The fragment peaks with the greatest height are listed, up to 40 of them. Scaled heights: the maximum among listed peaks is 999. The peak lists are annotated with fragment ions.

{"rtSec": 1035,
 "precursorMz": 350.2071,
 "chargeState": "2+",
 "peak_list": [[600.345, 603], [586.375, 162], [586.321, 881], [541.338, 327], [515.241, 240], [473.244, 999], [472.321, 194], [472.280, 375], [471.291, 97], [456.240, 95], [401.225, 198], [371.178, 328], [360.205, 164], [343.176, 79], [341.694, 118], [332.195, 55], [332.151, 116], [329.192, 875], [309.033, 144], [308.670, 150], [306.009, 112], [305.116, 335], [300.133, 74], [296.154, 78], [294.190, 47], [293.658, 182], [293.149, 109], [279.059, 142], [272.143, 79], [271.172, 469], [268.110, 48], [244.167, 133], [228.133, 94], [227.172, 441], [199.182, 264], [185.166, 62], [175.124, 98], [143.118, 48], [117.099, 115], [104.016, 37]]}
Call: none found

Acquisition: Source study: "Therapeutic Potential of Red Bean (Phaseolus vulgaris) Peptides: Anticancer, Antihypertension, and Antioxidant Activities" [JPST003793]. The specimen is from Homo sapiens. Cells lysed in 0.5% SDS, acetone-precipitated, reduced (DTT), alkylated (iodoacetamide), trypsin-digested in solution; nanoLC on Acclaim PepMap C18, 30 min 5–55% acetonitrile gradient, Bruker impact II Q-TOF, CaptiveSpray ESI, CID MS/MS. The sample: strain: SiHa (cervical carcinoma); material: cells; treatment: untreated; time: 24 h; medium: DMEM with 10% fetal bovine serum; method: nanoLC-Q-TOF shotgun proteomics. The protein sample was treated with trypsin for digestion.